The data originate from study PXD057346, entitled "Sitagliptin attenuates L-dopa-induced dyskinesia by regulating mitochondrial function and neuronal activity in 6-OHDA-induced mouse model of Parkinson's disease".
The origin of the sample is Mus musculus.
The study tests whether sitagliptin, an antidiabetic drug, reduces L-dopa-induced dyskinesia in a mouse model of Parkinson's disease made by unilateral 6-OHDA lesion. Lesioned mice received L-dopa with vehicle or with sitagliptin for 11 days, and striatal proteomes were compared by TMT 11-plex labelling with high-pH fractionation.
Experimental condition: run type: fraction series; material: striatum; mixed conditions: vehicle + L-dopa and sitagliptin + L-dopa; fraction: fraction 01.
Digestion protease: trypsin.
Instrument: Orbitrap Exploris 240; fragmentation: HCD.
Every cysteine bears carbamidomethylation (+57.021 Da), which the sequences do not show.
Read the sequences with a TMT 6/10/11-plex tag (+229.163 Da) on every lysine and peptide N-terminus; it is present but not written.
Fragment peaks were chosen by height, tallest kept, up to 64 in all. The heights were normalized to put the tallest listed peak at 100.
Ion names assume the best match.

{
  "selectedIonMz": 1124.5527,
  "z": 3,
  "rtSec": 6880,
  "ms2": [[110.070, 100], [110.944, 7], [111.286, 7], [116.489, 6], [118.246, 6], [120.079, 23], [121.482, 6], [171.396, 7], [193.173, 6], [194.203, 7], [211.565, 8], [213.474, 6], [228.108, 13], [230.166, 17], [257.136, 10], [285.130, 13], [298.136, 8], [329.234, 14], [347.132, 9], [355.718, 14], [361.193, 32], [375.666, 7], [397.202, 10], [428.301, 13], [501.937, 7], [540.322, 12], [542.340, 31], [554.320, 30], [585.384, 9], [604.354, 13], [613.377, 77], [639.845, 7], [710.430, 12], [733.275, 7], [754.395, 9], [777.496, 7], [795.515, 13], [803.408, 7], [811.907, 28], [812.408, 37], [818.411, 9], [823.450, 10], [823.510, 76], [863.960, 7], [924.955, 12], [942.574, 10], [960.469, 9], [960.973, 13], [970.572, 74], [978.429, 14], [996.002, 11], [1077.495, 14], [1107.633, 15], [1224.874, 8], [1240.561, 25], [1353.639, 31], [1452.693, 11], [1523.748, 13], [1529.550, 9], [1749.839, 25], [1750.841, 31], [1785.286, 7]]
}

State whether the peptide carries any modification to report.
Yes. What should be reported: deamidation on N10.

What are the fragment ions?
361.193	y2 +WR
818.411	y7
978.429	y8 +C
1077.495	y9 +V
1240.561	y10 +Y
1353.639	y11 +I
1452.693	y12 +V
1523.748	y13 +A
1749.839	y15 +PE
329.234	b1 +V
428.301	b2 +V
542.340	b3 +N
613.377	b4 +A
710.430	b5 +P
823.510	b6 +I
970.572	b7 +F
1107.633	b8 +H
554.320	b8^2
754.395	b12^2
811.907	b13^2 +D
924.955	b15^2 +PE
960.469	b16^2 +A
585.384	a4
795.515	a6
257.136	internal FH-CO
285.130	internal FH
298.136	internal PEA
347.132	internal VCS
397.202	internal PEAV
110.070	H immonium
120.079	F immonium
230.166	tag ion
812.408	b13^2 13C
960.973	b16^2 13C
1750.841	y15 13C

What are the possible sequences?
VVNAPIFHVN[+0.9840]ADDPEAVIYVCSVAAEWR (very likely)

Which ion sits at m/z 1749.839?
Ion y15 is the peak at m/z 1749.839: the last 15 residues (PEAVIYVCSVAAEWR), charge 1+.